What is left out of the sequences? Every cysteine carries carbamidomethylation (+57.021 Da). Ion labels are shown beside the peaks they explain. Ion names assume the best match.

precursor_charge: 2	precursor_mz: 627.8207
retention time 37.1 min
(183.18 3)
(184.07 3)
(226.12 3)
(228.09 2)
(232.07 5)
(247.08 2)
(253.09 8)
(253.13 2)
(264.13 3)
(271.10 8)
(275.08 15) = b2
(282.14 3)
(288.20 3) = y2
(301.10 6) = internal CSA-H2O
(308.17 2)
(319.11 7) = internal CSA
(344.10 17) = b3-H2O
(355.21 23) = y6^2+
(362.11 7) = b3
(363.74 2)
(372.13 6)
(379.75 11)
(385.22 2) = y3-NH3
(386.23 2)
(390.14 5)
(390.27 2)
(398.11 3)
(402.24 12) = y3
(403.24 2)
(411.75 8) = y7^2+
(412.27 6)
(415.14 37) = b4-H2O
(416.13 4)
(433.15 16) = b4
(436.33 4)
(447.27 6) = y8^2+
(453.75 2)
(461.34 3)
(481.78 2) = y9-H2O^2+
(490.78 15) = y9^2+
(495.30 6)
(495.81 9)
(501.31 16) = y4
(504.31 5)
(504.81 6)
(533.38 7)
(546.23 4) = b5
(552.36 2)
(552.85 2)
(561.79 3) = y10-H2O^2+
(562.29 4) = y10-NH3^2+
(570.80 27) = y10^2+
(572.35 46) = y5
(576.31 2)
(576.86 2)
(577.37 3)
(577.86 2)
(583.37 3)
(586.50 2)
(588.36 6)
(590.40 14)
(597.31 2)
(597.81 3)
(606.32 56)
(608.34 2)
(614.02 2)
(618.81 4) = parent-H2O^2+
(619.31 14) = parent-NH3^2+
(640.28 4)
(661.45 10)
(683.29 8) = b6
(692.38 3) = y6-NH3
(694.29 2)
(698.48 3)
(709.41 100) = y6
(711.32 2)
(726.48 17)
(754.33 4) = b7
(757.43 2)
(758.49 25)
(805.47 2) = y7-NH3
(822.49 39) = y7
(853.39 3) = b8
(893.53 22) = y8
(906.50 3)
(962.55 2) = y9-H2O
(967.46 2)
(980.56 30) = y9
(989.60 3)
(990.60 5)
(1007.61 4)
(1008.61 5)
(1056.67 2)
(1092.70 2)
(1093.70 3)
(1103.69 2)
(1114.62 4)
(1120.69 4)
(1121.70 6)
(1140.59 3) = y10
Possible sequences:
1. (carb)-ACSAIHAVNLR (high)
Modified residues: carbamylation on the N-terminus | Molecular formula: C51H87N19O16S | Precursor error: -2.4 ppm | Explained intensity: 60% | Backbone bonds with an ion: 9 of 10 | From protein: Protein flightless-1 homolog (FLII, Q13045) | Position in protein: 559-569

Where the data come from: Sample source (organism): Homo sapiens. Conditions of this sample: strain: BT-474; material: cultured breast cancer cells; extract: full proteome, hydrophilic strong anion exchange fractionation; fraction: 1. Peptides were generated by digestion with trypsin. Dissociation method: HCD.